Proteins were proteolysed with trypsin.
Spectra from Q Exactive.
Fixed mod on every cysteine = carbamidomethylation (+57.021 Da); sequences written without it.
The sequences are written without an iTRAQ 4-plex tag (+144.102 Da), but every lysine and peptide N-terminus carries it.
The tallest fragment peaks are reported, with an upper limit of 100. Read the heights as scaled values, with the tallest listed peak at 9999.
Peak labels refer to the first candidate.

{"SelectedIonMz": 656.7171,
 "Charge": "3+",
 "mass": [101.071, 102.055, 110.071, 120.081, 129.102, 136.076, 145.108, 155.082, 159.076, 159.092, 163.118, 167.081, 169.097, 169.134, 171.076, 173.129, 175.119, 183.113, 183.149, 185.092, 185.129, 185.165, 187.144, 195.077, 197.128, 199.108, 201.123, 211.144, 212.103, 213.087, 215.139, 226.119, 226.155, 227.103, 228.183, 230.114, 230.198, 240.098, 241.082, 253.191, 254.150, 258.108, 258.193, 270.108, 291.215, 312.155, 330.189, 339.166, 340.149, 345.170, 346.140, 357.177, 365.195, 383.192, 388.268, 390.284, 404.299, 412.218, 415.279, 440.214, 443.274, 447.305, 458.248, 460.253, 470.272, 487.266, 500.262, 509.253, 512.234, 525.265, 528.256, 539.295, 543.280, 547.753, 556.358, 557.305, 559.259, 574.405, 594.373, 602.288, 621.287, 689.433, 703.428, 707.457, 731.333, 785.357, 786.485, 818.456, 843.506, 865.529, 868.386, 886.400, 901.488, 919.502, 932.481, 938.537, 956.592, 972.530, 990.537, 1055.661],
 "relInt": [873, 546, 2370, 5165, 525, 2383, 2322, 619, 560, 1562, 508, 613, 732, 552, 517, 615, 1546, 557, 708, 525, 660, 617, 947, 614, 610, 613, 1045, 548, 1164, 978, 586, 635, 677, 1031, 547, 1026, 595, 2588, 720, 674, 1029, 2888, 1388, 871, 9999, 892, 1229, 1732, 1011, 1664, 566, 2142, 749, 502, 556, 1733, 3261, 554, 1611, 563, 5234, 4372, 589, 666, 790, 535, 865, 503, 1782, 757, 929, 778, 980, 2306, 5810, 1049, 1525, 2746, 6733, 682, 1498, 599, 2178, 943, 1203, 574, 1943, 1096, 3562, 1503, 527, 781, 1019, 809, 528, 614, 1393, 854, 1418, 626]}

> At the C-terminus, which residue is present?
Lysine, K.

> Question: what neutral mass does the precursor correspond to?
1967.129 Da, the result of (m/z minus 1.00728) times 3.

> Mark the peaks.
imm(F)	120.08
intact tag	145.11
y(1)	291.22
b(2)	330.19
y(2)	390.28
a(3)	415.28
b(3)	443.27
y(3)	447.31
b(4)	556.36
y(4)	594.37
b(5)	703.43
y(5)	707.46
b(6)	818.46
y(7)	865.53
b(7)-H2O	901.49
b(7)	919.50
b(8)-H2O	972.53
b(8)	990.54

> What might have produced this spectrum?
ANIIFN[Deamidated]TALGTIFGVK 99%